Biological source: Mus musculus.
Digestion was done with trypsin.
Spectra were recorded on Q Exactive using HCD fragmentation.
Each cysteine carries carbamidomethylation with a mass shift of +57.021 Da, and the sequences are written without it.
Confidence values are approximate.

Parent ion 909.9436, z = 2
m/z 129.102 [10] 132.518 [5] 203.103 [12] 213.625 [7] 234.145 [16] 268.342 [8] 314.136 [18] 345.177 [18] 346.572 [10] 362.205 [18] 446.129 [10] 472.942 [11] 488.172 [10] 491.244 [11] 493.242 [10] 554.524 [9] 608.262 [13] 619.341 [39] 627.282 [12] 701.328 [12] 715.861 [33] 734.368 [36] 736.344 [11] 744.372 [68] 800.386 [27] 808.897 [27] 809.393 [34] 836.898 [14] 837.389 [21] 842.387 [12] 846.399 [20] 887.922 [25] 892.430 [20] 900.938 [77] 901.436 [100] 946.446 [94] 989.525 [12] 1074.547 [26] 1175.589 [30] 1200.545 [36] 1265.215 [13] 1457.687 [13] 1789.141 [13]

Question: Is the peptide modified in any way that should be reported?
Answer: No modification to report.

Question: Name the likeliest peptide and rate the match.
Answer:
* TTEGPSATKPDDKEQSK (0.99)

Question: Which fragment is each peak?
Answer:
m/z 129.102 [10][y1-H2O] 132.518 [5][?] 203.103 [12][b2] 213.625 [7][?] 234.145 [16][y2] 268.342 [8][?] 314.136 [18][b3-H2O] 345.177 [18][y3-NH3] 346.572 [10][?] 362.205 [18][y3] 446.129 [10][?] 472.942 [11][?] 488.172 [10][?] 491.244 [11][y4] 493.242 [10][?] 554.524 [9][?] 608.262 [13][?] 619.341 [39][y5] 627.282 [12][?] 701.328 [12][?] 715.861 [33][y13++] 734.368 [36][y6] 736.344 [11][?] 744.372 [68][y14++] 800.386 [27][y15-NH3++] 808.897 [27][y15++] 809.393 [34][y15++ isotope] 836.898 [14][b16++] 837.389 [21][?] 842.387 [12][?] 846.399 [20][?] 887.922 [25][?] 892.430 [20][?] 900.938 [77][precursor-H2O++] 901.436 [100][precursor-NH3++] 946.446 [94][y8] 989.525 [12][?] 1074.547 [26][y9] 1175.589 [30][y10] 1200.545 [36][b12] 1265.215 [13][?] 1457.687 [13][b14] 1789.141 [13][?]

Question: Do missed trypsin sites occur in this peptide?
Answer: 1 left uncut: after K13.

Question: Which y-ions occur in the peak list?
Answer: y2, y3, y4, y5, y6, y8, y9, y10, y13, y14 and y15.

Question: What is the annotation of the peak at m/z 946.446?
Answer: That peak, m/z 946.446, is y8: the last 8 residues (PDDKEQSK), charge 1+.

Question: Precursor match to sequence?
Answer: m/z calculated: 909.9394. Resulting error: +4.6 ppm.